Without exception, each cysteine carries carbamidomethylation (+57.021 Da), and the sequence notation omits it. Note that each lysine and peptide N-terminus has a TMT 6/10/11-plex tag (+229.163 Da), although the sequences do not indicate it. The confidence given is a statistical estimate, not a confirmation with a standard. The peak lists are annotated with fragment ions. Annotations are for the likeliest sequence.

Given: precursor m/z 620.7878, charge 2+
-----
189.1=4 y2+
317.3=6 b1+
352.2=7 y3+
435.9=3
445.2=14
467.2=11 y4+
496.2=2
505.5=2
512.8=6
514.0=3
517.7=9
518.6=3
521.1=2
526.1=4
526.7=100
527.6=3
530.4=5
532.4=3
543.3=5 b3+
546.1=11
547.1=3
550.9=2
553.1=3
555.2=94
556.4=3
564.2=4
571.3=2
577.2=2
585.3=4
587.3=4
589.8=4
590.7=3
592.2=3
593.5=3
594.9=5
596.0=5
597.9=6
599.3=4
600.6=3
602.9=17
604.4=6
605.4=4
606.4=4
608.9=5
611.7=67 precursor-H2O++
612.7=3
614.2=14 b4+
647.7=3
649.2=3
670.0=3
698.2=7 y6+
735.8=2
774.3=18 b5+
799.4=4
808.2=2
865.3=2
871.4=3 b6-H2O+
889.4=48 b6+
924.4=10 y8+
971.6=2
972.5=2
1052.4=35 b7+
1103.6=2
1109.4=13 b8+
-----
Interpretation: SPEACDYGL - confident
Mods: only the fixed ones | Error: -2.7 ppm | Bond coverage: 7 of 8 | Source protein: Glutathione S-transferase omega-1 (Gsto1, Q9Z339) | Residues: 233-241 | Specificity: one end was not made by the enzyme

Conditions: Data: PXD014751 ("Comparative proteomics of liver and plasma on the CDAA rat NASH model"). organism=Rattus norvegicus. Conditions of this sample: strain: Han Wistar (RjHan:WI); time: 12 weeks on diet; diet: CDAA and CSAA animals mixed in one TMT plex. The enzyme used for digestion was trypsin. Instrument: Orbitrap Fusion Lumos, CID. Fragment tolerance: 0.5 m/z.